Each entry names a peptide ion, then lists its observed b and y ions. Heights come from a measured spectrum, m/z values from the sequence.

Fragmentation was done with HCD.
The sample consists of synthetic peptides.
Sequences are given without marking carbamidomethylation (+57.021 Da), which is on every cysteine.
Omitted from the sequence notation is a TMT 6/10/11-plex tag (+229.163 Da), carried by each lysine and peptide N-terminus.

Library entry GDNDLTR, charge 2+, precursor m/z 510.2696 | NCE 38
175.119 48 y1
276.167 7 y2
389.251 53 y3
402.219 24 b2
516.262 12 b3
618.321 28 y5
631.289 100 b4
733.348 5 y6
744.373 25 b5
845.420 13 b6

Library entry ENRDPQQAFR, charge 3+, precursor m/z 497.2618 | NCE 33
175.119 16 y1
315.182 7 b3²⁺
322.187 3 y2
359.213 8 b1
372.696 100 b4²⁺
373.701 12 y6²⁺
393.224 6 y3
473.256 4 b2
485.251 7 b6²⁺
521.283 10 y4
549.281 12 b7²⁺
566.286 13 y9²⁺
584.799 18 b8²⁺
649.342 3 y5
658.333 10 b9²⁺
746.394 29 y6
861.421 1 y7

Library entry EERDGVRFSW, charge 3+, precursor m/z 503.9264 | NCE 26
205.097 22 y1
292.129 12 y2
322.682 15 b3²⁺
359.213 49 b1
380.195 39 b4²⁺
408.706 2 b5²⁺
458.240 4 b6²⁺
488.255 18 b2
511.762 32 y8²⁺
576.283 100 y9²⁺
595.299 7 y4
653.341 9 b9²⁺
694.367 3 y5
751.389 23 y6
866.416 11 y7